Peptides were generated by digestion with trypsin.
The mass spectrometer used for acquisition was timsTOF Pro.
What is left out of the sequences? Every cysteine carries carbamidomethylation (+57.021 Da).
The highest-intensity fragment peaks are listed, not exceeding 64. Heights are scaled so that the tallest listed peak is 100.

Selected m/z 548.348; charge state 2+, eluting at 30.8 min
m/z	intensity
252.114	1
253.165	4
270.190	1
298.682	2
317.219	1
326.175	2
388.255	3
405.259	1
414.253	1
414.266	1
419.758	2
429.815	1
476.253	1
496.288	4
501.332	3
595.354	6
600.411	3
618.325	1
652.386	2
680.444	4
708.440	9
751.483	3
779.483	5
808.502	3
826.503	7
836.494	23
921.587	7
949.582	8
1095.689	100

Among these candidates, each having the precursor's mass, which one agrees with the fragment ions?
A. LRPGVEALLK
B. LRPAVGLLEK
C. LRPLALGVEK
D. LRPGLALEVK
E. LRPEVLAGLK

Best fit: E

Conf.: 0.99
Peak assignments:
y3	317.219
y4	388.255
y5	501.332
y6	600.411
y8	826.503
b2	270.190
b4	496.288
b5	595.354
b6	708.440
b7	779.483
b8	836.494
b9	949.582
y8-H2O	808.502
b2-NH3	253.165
a6	680.444
a7	751.483
a9	921.587
precursor	1095.689